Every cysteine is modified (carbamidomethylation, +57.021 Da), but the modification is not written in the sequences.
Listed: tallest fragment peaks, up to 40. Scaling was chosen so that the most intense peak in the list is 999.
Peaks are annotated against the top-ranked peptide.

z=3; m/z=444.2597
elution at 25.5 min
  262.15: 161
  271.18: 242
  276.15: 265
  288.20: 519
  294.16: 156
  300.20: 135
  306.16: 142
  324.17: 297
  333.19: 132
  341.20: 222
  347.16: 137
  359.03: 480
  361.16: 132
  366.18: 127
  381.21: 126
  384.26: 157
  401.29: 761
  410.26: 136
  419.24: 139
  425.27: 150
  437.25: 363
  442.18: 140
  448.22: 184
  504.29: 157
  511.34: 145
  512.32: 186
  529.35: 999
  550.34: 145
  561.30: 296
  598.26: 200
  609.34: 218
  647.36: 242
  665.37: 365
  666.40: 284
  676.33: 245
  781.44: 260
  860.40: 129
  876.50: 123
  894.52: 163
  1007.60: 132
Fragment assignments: y2-NH3 271.18, y2 288.20, b3-H2O 306.16, b3 324.17, b6++ 333.19, int LDH 366.18, y3 401.29, b4-H2O 419.24, b4 437.25, y4-H2O 511.34, y4-NH3 512.32, y4 529.35, b5 550.34, b6-H2O 647.36, b6 665.37, y5 666.40, y6 781.44, y7-H2O 876.50, y7 894.52, y8 1007.60
Potential peptides:
1) HSVILDHQLLR - confident
PTMs: none
Calculated mass: 1329.7517 Da
Precursor error: +4.2 ppm
Cleavages seen: 7 of 10
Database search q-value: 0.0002
Species: Hordeum vulgare

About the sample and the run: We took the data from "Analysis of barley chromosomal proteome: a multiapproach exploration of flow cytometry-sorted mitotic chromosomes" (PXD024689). Organism of origin: Hordeum vulgare. Experimental condition: strain: Morex. The proteins underwent trypsin digestion. Recorded on maXis.